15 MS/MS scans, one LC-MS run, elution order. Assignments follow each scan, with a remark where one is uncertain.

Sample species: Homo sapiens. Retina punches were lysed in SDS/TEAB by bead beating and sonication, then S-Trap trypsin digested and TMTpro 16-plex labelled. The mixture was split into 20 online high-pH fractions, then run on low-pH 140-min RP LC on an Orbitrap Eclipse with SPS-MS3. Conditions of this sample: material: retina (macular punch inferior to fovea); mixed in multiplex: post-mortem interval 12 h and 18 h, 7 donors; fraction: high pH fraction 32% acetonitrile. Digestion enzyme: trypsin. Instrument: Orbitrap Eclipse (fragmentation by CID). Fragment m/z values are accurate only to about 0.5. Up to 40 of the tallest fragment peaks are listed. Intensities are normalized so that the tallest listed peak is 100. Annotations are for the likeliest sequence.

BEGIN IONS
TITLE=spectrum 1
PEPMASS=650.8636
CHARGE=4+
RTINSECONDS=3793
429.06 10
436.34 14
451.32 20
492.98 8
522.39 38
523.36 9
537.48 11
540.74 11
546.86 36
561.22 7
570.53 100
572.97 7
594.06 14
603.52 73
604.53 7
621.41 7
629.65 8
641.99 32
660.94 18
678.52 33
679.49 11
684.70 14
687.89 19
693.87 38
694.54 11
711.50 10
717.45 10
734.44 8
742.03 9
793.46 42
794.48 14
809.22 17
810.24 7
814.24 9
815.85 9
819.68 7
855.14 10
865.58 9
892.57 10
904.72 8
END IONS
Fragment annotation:
  451.32 y1 +K[TMTpro]
  522.39 y2 +A
  621.41 y3 +V
  678.52 y4 +G
  793.46 y5 +N[Deamidated]
  892.57 y6 +V
  809.22 y13(2+)
  865.58 y14(2+) +L
  734.44 b4
  436.34 b5(2+) +H
  492.98 b6(2+) +L
  572.97 b7(2+) +C[Carbamidomethyl]
  629.65 b8(2+) +I
  819.68 b12(2+)
  546.86 b12(3+)
  855.14 b13(2+) +A
  570.53 b13(3+)
  904.72 b14(2+) +V
  641.99 b15(3+) +N[Deamidated]
  693.87 b17(3+) +GV
  742.03 b11-H2O(2+)
  603.52 b14(3+) or y3-H2O
  717.45 b4-NH3 or b18(3+)
  523.36 y2 iso1
  679.49 y4 iso1
  794.48 y5 iso1
Ranking:
* [TMTpro]-INMAHLC[Carbamidomethyl]IVGSHAVN[Deamidated]GVAK[TMTpro] (confidence 95%)
Elemental formula: C101[13C]14H192N28[15N]4O31S2; Theoretical neutral mass: 2599.4224 Da; Precursor error: +1.1 ppm; Source protein: Glycogen phosphorylase, liver form (PYGL, P06737); Location: 440-458; Stretches of unproven order: I1-A4, V9-H12

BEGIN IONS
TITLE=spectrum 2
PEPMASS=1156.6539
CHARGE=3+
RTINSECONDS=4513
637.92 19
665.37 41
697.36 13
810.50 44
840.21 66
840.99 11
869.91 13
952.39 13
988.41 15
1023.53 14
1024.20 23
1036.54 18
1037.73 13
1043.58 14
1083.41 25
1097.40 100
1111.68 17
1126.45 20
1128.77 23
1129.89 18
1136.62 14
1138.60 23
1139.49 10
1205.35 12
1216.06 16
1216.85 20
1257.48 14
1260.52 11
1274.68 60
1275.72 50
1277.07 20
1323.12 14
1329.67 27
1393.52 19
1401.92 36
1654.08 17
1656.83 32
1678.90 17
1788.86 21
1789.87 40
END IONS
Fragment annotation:
  665.37 y6
  1274.68 y12
  637.92 y12(2+)
  1788.86 y17
  1216.06 y20(2+) +PLK[TMTpro]
  1329.67 y22(2+) +PE
  697.36 b4
  810.50 b5 +L
  1036.54 b7 +PE
  1678.90 b10 +PLK[TMTpro]
  840.21 b10(2+)
  988.41 b13(2+) +PQA
  1023.53 b14(2+) +A
  1097.40 b15(2+) +F
  1401.92 b21(2+)
  1136.62 b16-H2O(2+)
  952.39 y9 or b12(2+)
  1037.73 b7 iso1
  1275.72 y12 iso1
Ranking:
* [TMTpro]-GSTFLPEPLK[TMTpro]PQAAFPPQSSLPPPAQR via the M+1 peak (confidence 85%)
* anything else (confidence 15%)
Elemental formula: C148[13C]14H254N36[15N]4O43; Theoretical neutral mass: 3465.9270 Da; Source protein: Synaptojanin-1 (SYNJ1, O43426); Location: 1233-1259; Stretches of unproven order: G1-F4, P6-E7, P8-K10, P11-A13, P16-L21, P22-R27

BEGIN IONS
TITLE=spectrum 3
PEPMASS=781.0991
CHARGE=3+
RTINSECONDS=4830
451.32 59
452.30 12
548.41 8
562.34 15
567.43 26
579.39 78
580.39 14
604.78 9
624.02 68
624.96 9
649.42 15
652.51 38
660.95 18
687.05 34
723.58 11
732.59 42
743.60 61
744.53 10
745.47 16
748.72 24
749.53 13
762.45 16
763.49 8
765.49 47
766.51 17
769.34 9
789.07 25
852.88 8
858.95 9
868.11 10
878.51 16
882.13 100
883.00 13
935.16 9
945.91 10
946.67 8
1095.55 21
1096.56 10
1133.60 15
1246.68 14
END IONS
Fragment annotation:
  451.32 y1 +K[TMTpro]
  579.39 y2 +Q
  765.49 y3 +W
  878.51 y4 +L
  1095.55 y6 +GC[Carbamidomethyl]
  548.41 y6(2+)
  604.78 y7(2+) +L
  649.42 b4
  762.45 b5 +L
  1133.60 b8 +DQQ
  567.43 b8(2+)
  1246.68 b9 +L
  624.02 b9(2+)
  652.51 b10(2+) +G
  732.59 b11(2+) +C[Carbamidomethyl]
  789.07 b12(2+) +L
  882.13 b13(2+) +W
  945.91 b14(2+) +Q
  562.34 y2-NH3
  723.58 b11-H2O(2+)
  452.30 y1 iso1
  580.39 y2 iso1
  763.49 b5 iso1
  766.51 y3 iso1
  1096.56 y6 iso1
Ranking:
* [TMTpro]-GSTVLDQQLGC[Carbamidomethyl]LWQK[TMTpro] (confidence 99%)
Elemental formula: C91[13C]14H171N23[15N]4O30S; Theoretical neutral mass: 2340.2757 Da; Precursor error: -0.1 ppm; Source protein: WD repeat-containing protein 1 (WDR1, O75083); Location: 275-289; Peptide ends: one end was not made by the enzyme; Stretches of unproven order: G1-V4, D6-Q8

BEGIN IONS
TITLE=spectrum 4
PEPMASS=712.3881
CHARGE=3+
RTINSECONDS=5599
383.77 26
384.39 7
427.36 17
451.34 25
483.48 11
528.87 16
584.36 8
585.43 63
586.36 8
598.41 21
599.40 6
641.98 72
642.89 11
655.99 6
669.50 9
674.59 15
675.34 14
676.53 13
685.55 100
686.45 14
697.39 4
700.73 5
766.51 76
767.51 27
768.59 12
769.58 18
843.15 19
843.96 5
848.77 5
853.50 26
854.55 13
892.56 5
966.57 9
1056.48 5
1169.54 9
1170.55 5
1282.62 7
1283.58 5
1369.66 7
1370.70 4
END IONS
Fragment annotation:
  451.34 y1 +K[TMTpro]
  598.41 y2 +F
  669.50 y3 +A
  766.51 y4 +P
  383.77 y4(2+)
  853.50 y5 +S
  427.36 y5(2+)
  966.57 y6 +L
  655.99 y9(2+) +C[Carbamidomethyl]AI
  584.36 b3 +[TMTpro]-GC[Trioxidation]A
  697.39 b4 +L
  1056.48 b7 +QC[Carbamidomethyl]A
  528.87 b7(2+)
  1169.54 b8 +I
  585.43 b8(2+)
  1282.62 b9 +L
  641.98 b9(2+)
  1369.66 b10 +S
  685.55 b10(2+)
  769.58 b12(2+) +PA
  843.15 b13(2+) +F
  599.40 y2 iso1
  767.51 y4 iso1
  854.55 y5 iso1
  1170.55 b8 iso1
  1283.58 b9 iso1
  1370.70 b10 iso1
Ranking:
* [TMTpro]-GC[Trioxidation]ALQC[Carbamidomethyl]AILSPAFK[TMTpro] (confidence 85%)
* anything else (confidence 15%)
Elemental formula: C81[13C]14H157N19[15N]4O27S2; Theoretical neutral mass: 2134.1412 Da; Precursor error: +0.6 ppm; Stretches of unproven order: G1-A3, C6-A7

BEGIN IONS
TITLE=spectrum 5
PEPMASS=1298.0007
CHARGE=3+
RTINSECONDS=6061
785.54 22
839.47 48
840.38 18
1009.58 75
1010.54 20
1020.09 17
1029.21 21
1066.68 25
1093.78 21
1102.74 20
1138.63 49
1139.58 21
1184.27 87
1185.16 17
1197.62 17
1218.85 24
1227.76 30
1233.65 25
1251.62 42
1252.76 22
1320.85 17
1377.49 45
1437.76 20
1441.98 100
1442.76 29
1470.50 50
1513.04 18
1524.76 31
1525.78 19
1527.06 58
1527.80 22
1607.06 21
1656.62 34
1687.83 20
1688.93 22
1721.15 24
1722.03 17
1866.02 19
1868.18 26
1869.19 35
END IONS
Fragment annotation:
  839.47 y4
  1009.58 y6 +GL
  1138.63 y7 +E
  1251.62 y8 +L
  1437.76 y9 +W
  1524.76 y10 +S
  1687.83 y11 +Y
  785.54 b4
  1066.68 b7 +PLA
  1029.21 b17(2+)
  1102.74 b18(2+) +F
  1184.27 b19(2+) +Y
  1227.76 b20(2+) +S
  1377.49 b22(2+) +WL
  1441.98 b23(2+) +E
  1470.50 b24(2+) +G
  1527.06 b25(2+) +L
  1607.06 b26(2+) +C[Carbamidomethyl]
  1656.62 b27(2+) +V
  1721.15 b28(2+) +E
  1233.65 y8-H2O
  1020.09 b17-H2O(2+)
  1093.78 b18-H2O(2+)
  1218.85 b20-H2O(2+)
  1320.85 b21(2+) or b10-H2O
  840.38 y4 iso1
  1010.54 y6 iso1
  1139.58 y7 iso1
  1252.76 y8 iso1
  1525.78 y10 iso1
  1688.93 y11 iso1
Ranking:
* [TMTpro]-RPLNPLASGQGTSEENTFYSWLEGLC[Carbamidomethyl]VEK[TMTpro] via the M+1 peak (confidence 95%)
Elemental formula: C160[13C]14H270N40[15N]4O54S; Theoretical neutral mass: 3889.9806 Da; Source protein: ERO1-like protein alpha (ERO1A, Q96HE7); Location: 216-244; Stretches of unproven order: R1-N4, P5-A7, S8-T17

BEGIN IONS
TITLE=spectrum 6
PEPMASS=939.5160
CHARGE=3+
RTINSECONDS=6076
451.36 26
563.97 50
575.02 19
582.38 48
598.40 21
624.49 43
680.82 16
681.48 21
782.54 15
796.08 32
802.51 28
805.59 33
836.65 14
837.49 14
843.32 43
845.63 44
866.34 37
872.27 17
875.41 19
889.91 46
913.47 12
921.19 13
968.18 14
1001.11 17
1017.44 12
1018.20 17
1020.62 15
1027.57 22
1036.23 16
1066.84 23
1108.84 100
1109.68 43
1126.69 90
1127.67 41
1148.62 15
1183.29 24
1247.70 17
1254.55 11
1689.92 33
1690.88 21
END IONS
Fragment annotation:
  451.36 y1 +K[TMTpro]
  598.40 y2 +F
  802.51 y4 +GF
  1126.69 y7 +PVQ
  563.97 y7(2+)
  1020.62 b6
  1148.62 b8 +GA
  575.02 b8(2+)
  1247.70 b9 +V
  624.49 b9(2+)
  680.82 b10(2+) +L
  796.08 b12(2+) +DD
  1689.92 b13 +V
  845.63 b13(2+)
  1036.23 b17(2+)
  1183.29 b19(2+) +FF
  913.47 y5-NH3
  836.65 b13-H2O(2+)
  1127.67 y7 iso1
  1690.88 b13 iso1
Ranking:
* [TMTpro]-LSC[Carbamidomethyl]QNLGAVLDDVPVQGFFK[TMTpro] via the M+1 peak (confidence 90%)
Elemental formula: C115[13C]14H205N27[15N]4O36S; Theoretical neutral mass: 2814.5235 Da; Source protein: Protein RRP5 homolog (PDCD11, Q14690); Location: 359-378; Stretches of unproven order: L1-L6, G7-A8, P14-Q16

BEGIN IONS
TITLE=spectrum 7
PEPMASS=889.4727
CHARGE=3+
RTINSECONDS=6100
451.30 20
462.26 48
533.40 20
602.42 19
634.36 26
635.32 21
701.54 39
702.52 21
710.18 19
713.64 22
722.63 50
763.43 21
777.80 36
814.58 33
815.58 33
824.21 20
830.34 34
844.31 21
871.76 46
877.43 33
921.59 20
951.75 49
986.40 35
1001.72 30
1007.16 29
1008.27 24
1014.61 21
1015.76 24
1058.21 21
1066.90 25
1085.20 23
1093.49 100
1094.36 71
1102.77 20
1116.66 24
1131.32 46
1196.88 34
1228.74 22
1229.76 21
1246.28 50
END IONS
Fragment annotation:
  462.26 y4
  533.40 y5 +A
  634.36 y6 +T
  763.43 y7 +E
  1093.49 y10 +SNE
  602.42 b3 +[TMTpro]-ALL
  701.54 b4 +V
  814.58 b5 +L
  1228.74 b8 +WDI
  722.63 b10(2+) +NT
  830.34 b12(2+) +QS
  951.75 b14(2+) +NE
  1066.90 b16(2+) +ET
  713.64 b10-H2O(2+)
  1007.16 b15-H2O(2+)
  702.52 b4 iso1
  1094.36 y10 iso1
  1229.76 b8 iso1
Ranking:
* [TMTpro]-ALLVLWDINTQSNEETAGMVR via the M+2 peak (confidence 80%)
* anything else (confidence 20%)

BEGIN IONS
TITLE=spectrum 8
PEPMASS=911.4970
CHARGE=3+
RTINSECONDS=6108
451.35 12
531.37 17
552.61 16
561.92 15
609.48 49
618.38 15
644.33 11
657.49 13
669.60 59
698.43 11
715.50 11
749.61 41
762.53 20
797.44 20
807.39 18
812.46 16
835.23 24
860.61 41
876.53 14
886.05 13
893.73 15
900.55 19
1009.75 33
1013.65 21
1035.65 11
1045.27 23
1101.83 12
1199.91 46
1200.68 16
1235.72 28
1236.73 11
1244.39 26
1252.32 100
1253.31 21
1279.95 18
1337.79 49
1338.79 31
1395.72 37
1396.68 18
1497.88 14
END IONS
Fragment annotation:
  531.37 y5
  644.33 y6 +L
  715.50 y7 +A
  900.55 y9 +NA
  1013.65 y10 +I
  1337.79 y13 +PQV
  669.60 y13(2+)
  1497.88 y14 +C[Carbamidomethyl]
  749.61 y14(2+)
  807.39 b5
  1035.65 b7 +ID
  561.92 b8(2+) +S
  1235.72 b9 +L
  618.38 b9(2+)
  1395.72 b10 +C[Carbamidomethyl]
  860.61 b13(2+) +PQV
  1009.75 b16(2+) +INA
  1045.27 b17(2+) +A
  1101.83 b18(2+) +L
  1244.39 b21(2+) +TLA
  1279.95 b22(2+) +A
  1199.91 b20-H2O(2+)
  698.43 y7-NH3 or b10(2+)
  797.44 y15-NH3(2+) or y15-H2O(2+)
  1236.73 b9 iso1
  1338.79 y13 iso1
  1396.68 b10 iso1
Ranking:
* [TMTpro]-MAATQIDSLC[Carbamidomethyl]PQVINAALTLAAR (confidence 90%)
Elemental formula: C111[13C]7H203N31[15N]2O36S2; Theoretical neutral mass: 2731.4685 Da; Precursor error: +0.2 ppm; Source protein: Catenin alpha-2 (CTNNA2, P26232); Location: 450-472; Stretches of unproven order: M1-Q5, I6-D7, P11-V13, N15-A16, T19-A21

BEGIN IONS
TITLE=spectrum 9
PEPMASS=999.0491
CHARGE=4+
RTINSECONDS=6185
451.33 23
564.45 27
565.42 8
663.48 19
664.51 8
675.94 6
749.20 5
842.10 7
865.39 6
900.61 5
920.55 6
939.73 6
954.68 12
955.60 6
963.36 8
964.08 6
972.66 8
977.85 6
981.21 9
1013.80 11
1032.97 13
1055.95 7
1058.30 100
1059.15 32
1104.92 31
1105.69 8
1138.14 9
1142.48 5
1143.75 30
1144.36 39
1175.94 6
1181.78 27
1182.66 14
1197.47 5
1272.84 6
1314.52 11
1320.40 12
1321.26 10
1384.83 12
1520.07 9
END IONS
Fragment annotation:
  451.33 y1 +K[TMTpro]
  564.45 y2 +L
  663.48 y3 +V
  954.68 y6 +GSF
  939.73 y15(2+)
  1144.36 y25(3+)
  920.55 b5
  842.10 b11(2+)
  1058.30 b12(2+) +K[TMTpro]
  1320.40 b17(2+)
  1520.07 b21(2+)
  1138.14 y25-H2O(3+)
  565.42 y2 iso1
  664.51 y3 iso1
  955.60 y6 iso1
Ranking:
* [TMTpro]-EEMLLNSDIFWK[TMTpro]PQEAVQGDVGSFVLK[TMTpro] via the M+1 peak (confidence 85%)
* anything else (confidence 15%)
Elemental formula: C164[13C]21H290N36[15N]6O52S; Theoretical neutral mass: 3991.1587 Da; Source protein: 2-hydroxyacyl-CoA lyase 2 (ILVBL, A1L0T0); Location: 378-404; Stretches of unproven order: E1-E2, M3-L5, N6-W11, P13-V17, Q18-V21, G22-F24

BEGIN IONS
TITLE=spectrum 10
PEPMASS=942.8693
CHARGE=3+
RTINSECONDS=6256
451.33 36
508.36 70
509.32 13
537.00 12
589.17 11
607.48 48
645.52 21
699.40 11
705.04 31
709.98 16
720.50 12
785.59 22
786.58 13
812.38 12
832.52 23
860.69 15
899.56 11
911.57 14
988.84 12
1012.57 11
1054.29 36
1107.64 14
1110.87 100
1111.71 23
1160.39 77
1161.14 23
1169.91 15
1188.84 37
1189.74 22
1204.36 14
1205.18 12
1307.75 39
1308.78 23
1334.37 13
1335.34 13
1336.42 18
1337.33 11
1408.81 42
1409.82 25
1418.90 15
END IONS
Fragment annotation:
  451.33 y1 +K[TMTpro]
  508.36 y2 +G
  607.48 y3 +V
  720.50 y4 +I
  1418.90 y10
  709.98 y10(2+)
  860.69 y13(2+) +SIT
  832.52 b7
  1107.64 b9 +FQ
  1307.75 b11 +SI
  1408.81 b12 +T
  705.04 b12(2+)
  988.84 b17(2+)
  1054.29 b18(2+) +M
  1110.87 b19(2+) +I
  1160.39 b20(2+) +V
  1188.84 b21(2+) +G
  645.52 b11-H2O(2+)
  509.32 y2 iso1
  1308.78 b11 iso1
  1409.82 b12 iso1
Ranking:
* [TMTpro]-AATAGGVFQSITPIEIDMIVGK[TMTpro] (confidence 90%)
Elemental formula: C115[13C]14H214N26[15N]4O37S; Theoretical neutral mass: 2825.5858 Da; Precursor error: +0.1 ppm; Source protein: Profilin-2 (PFN2, P35080); Location: 33-54; Peptide ends: one end was not made by the enzyme; Stretches of unproven order: A1-V7, F8-Q9, S10-I11, P13-D17

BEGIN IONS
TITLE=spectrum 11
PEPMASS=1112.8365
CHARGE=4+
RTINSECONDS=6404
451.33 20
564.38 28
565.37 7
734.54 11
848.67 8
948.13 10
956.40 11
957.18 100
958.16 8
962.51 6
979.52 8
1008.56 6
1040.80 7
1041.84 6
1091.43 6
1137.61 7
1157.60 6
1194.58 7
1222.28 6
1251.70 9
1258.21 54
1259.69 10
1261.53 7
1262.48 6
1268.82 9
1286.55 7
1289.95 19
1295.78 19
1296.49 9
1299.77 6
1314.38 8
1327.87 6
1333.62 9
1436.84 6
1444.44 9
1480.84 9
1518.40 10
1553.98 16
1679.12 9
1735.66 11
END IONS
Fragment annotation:
  451.33 y1 +K[TMTpro]
  564.38 y2 +I
  734.54 y4 +GI
  848.67 y5 +N
  979.52 y6 +M
  1268.82 y20(2+)
  1008.56 b7
  1137.61 b8 +E
  1480.84 b11 +N[Deamidated]DI
  957.18 b12(2+) +K[TMTpro]
  1436.84 b21(2+)
  1518.40 b22(2+) +Y
  1553.98 b23(2+) +A
  1679.12 b25(2+) +SY
  1735.66 b26(2+) +I
  1258.21 b29(3+) +MNG
  962.51 y6-NH3
  1259.69 y20-H2O(2+)
  948.13 b12-H2O(2+)
  565.37 y2 iso1
Ranking:
* [TMTpro]-GDFLASLEN[Deamidated]DIK[TMTpro]PAFGTNQEDYASYIMNGIIK[TMTpro] (confidence 40%)
* [TMTpro]-GDFLASLENDIK[TMTpro]PAFGTN[Deamidated]QEDYASYIMNGIIK[TMTpro] (confidence 25%)
* [TMTpro]-GDFLASLENDIK[TMTpro]PAFGTNQ[Deamidated]EDYASYIMNGIIK[TMTpro] (confidence 10%)
* anything else (confidence 25%)

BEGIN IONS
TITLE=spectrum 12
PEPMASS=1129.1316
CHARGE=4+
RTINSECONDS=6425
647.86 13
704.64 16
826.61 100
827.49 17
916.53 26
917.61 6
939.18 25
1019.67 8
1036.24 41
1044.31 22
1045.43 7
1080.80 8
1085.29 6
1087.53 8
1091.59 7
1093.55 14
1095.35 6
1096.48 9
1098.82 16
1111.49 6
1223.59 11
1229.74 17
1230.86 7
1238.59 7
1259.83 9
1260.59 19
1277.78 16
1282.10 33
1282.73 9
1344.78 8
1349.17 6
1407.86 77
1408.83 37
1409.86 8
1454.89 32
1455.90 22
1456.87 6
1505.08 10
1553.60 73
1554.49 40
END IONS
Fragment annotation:
  826.61 y15(2+)
  939.18 y17(2+) +PQ
  1044.31 y19(2+) +PL
  1553.60 y29(2+)
  916.53 b6
  1223.59 b9 +PPL
  647.86 b10(2+) +A
  704.64 b11(2+) +L
  1091.59 y20-H2O(2+)
  1093.55 b8-NH3
  1277.78 b10-NH3
  1407.86 b11 or y26(2+)
  1505.08 y28(2+) or b12
  917.61 b6 iso1
Ranking:
* [TMTpro]-QLGGQQPPLALPPPPPLPLPLPLPQPPPPQPPADEQPEPR via the M+1 peak (confidence 60%)
* anything else (confidence 40%)

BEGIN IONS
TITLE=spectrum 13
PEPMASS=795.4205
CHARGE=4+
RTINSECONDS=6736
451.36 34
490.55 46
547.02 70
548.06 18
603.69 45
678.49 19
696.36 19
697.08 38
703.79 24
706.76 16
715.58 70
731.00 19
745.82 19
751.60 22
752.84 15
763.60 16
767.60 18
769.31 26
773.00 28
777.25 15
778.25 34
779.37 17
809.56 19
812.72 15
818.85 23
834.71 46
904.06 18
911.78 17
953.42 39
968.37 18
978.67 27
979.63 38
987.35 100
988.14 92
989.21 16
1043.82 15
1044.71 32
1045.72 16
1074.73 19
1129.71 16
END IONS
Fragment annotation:
  678.49 y5
  987.35 y17(2+)
  1043.82 y18(2+) +L
  809.56 b4
  979.63 b6 +LG
  1044.71 b16(2+)
  1074.73 b7-H2O
  696.36 b3 or y18(3+)
Ranking:
* [TMTpro]-VYELLGLLGEVHPSEM[Oxidation]INNAENLFR via the M+1 peak (confidence 85%)
* anything else (confidence 15%)
Elemental formula: C136[13C]7H226N34[15N]2O43S; Theoretical neutral mass: 3176.6501 Da; Source protein: DNA-dependent protein kinase catalytic subunit (PRKDC, P78527); Location: 174-198; Stretches of unproven order: V1-L4, L5-G6, G9-M16, I17-A20, E21-R25

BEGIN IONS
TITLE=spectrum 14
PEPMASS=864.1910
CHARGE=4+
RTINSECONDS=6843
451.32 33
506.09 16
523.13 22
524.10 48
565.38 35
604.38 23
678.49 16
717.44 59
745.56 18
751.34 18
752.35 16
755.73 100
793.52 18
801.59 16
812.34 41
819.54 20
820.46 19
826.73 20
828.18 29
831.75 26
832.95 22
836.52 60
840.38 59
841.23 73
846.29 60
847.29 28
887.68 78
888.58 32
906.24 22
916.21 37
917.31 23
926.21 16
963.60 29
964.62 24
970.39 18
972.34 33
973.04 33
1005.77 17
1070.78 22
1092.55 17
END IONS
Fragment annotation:
  451.32 y1 +K[TMTpro]
  565.38 y2 +N
  678.49 y3 +L
  755.73 y12(2+)
  812.34 y13(2+) +L
  840.38 y14(2+) +G
  906.24 y15(2+) +M
  970.39 y16(2+) +Q
  751.34 b4
  963.60 b6 +LV
  1092.55 b7 +E
  916.21 b13(2+)
  972.34 b14(2+) +L
  1070.78 b16(2+) +PV
Ranking:
* [TMTpro]-MLSDLVEFC[Carbamidomethyl]DQMGLPVDFSSAGALNK[TMTpro] via the M+1 peak (confidence 90%)
Elemental formula: C139[13C]14H244N32[15N]4O47S3; Theoretical neutral mass: 3451.7323 Da; Source protein: DIS3-like exonuclease 2 (DIS3L2, Q8IYB7); Location: 617-642; Stretches of unproven order: M1-D4, L5-V6, F8-D10, P15-V16, D17-A23

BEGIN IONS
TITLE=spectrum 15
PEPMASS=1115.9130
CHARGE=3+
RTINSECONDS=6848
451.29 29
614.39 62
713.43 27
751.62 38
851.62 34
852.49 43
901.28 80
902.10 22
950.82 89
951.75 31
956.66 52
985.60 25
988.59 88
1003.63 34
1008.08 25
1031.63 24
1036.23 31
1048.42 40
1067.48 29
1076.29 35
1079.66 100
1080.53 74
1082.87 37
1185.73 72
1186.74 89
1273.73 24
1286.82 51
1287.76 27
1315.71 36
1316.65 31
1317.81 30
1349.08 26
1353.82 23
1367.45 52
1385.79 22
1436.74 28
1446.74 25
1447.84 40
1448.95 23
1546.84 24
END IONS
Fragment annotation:
  451.29 y1 +K[TMTpro]
  614.39 y2 +Y
  713.43 y3 +V
  1185.73 y7
  1286.82 y8 +T
  1446.74 y9 +C[Carbamidomethyl]
  852.49 b5
  1315.71 b9
  851.62 b12(2+) +WAE
  901.28 b13(2+) +V
  950.82 b14(2+) +V
  1287.76 y8 iso1
  1316.65 b9 iso1
Ranking:
* [TMTpro]-VMAFVNYN[Deamidated]AWAEVVC[Carbamidomethyl]TPVEFVYK[TMTpro] (confidence 50%)
* [TMTpro]-VMAFVN[Deamidated]YNAWAEVVC[Carbamidomethyl]TPVEFVYK[TMTpro] (confidence 35%)
* anything else (confidence 15%)
Source protein: Synaptic vesicle membrane protein VAT-1 homolog-like (VAT1L, Q9HCJ6); Location: 126-148